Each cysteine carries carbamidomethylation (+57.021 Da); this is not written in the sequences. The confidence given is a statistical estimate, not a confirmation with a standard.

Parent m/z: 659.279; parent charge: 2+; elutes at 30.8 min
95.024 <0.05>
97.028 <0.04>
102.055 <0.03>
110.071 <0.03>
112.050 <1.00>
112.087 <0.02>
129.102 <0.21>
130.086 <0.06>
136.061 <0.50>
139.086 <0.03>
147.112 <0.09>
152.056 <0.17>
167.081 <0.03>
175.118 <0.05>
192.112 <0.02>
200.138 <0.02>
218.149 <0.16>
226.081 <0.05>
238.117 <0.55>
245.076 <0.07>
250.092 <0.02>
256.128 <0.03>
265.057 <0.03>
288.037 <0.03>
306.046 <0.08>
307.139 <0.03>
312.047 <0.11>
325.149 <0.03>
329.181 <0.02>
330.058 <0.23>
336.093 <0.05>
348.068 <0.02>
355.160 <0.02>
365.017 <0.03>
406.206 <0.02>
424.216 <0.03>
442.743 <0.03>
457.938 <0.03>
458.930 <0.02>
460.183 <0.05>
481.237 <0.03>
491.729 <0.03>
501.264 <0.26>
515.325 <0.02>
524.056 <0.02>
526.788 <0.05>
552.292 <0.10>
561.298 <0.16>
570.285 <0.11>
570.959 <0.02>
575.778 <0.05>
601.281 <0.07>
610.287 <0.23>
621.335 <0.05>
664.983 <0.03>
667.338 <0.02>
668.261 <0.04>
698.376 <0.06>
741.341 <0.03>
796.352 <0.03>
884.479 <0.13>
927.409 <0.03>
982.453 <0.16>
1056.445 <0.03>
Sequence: S(ph)PASVKS(ph)PGEAK, probability 0.99
Chemical formula: C49H86N14O24P2; Monoisotopic mass: 1316.5415 Da; Share of listed intensity explained: 44%; Bonds covered: 8 of 11; Source protein: Neurofilament heavy polypeptide (Nefh, P16884); Residues: 624-635; Protein's organism: Rattus norvegicus; Order taken from the database: S4-V5, P8-E10
Fragment ions: 102.055 [imm(E)], 129.102 [y1-H2O+], 130.086 [y1-NH3+], 147.112 [y1+], 167.081 [b2-H3PO4+], 200.138 [y2-H2O+], 218.149 [y2+], 238.117 [b3-H3PO4+], 256.128 [internal PAS], 265.057 [b2+], 325.149 [b4-H3PO4+], 329.181 [y3-H2O+], 336.093 [b3+], 355.160 [internal PGEA], 424.216 [b5-H3PO4+], 442.743 [y9-H3PO4++], 491.729 [y9++], 501.264 [y5+], 526.788 [y11-H3PO4++], 570.285 [y6-H3PO4+], 575.778 [y11++], 610.287 [p-H3PO4++], 668.261 [y6+], 698.376 [y7-H3PO4+], 796.352 [y7+], 884.479 [y9-H3PO4+], 982.453 [y9+]

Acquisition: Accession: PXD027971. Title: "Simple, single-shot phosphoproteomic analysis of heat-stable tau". The study's record names Macaca mulatta and Rattus norvegicus. The peptides come from proteins digested with trypsin. The spectra were recorded on Q Exactive.